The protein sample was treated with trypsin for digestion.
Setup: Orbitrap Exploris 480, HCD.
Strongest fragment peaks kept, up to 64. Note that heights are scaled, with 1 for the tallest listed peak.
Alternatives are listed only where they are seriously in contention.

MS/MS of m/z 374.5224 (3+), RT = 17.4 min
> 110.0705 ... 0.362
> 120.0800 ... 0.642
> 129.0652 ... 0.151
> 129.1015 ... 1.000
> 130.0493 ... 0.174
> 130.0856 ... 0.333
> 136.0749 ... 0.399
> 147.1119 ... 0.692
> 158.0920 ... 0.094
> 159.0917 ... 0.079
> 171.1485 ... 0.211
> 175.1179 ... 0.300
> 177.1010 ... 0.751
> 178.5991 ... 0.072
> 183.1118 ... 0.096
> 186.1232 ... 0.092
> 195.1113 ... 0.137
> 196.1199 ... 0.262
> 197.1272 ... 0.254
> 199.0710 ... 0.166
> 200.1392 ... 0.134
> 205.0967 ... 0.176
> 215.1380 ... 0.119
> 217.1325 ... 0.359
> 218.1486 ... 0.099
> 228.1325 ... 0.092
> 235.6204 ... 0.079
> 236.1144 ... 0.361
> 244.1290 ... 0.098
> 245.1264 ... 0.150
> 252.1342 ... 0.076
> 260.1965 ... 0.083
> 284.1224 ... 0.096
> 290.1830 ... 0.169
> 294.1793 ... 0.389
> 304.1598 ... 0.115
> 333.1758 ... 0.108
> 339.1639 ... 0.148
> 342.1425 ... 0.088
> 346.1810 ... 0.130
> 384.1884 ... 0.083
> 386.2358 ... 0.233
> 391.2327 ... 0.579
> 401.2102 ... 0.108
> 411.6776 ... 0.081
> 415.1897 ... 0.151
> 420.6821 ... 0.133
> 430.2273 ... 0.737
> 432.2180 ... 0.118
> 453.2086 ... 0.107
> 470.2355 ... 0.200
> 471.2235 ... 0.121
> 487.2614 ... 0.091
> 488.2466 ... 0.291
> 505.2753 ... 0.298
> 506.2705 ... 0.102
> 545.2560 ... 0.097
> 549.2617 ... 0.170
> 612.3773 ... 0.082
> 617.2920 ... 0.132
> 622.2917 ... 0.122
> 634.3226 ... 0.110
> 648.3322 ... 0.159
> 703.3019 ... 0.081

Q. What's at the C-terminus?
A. Lysine, written K.

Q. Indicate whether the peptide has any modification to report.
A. Negative.

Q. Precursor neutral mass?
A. Using (m/z − 1.00728) × 3, the mass is 1120.545 Da.

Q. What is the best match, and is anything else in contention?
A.
1. KSGQSENPFK (prob. 99%)

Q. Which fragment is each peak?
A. {"120.0800": "imm(F)", "129.1015": "y1-18", "130.0856": "y1-17", "147.1119": "y1", "196.1199": "y3(2+)", "235.6204": "b5-18(2+)", "236.1144": "b5-17(2+)", "294.1793": "y2", "384.1884": "b4-17", "391.2327": "y3", "401.2102": "b4", "470.2355": "b5-18", "471.2235": "b5-17", "487.2614": "y4-18", "488.2466": "b5", "505.2753": "y4", "617.2920": "b6", "634.3226": "y5"}